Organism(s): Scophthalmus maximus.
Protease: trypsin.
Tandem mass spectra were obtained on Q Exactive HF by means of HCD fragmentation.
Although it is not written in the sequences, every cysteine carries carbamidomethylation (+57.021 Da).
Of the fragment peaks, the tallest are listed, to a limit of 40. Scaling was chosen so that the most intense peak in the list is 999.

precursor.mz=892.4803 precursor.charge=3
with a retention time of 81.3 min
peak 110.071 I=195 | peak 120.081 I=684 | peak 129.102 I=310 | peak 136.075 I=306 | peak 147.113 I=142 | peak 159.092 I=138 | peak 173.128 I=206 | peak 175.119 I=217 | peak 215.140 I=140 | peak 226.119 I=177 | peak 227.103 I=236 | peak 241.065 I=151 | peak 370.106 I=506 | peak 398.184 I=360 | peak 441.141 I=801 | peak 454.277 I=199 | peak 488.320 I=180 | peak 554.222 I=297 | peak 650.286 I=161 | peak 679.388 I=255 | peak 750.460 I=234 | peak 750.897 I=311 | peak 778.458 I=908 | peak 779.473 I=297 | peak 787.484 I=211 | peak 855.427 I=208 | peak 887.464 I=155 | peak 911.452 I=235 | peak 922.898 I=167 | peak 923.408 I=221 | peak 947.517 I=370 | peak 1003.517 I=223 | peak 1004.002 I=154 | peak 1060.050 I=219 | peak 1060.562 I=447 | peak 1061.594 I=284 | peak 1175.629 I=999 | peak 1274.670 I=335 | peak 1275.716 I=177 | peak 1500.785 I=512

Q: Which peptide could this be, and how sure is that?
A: TRPVPQVPWNPEVDLCWLTLVR
P(correct): 0.99
Competing matches: nothing close

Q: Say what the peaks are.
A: 159.092 -> imm W, 175.119 -> y1, 398.184 -> internal-PWN, 454.277 -> b4, 488.320 -> y4, 679.388 -> b6, 750.460 -> a7, 750.897 -> b13++, 778.458 -> b7, 787.484 -> y6, 947.517 -> y7, 1061.594 -> b9, 1175.629 -> b10, 1500.785 -> b13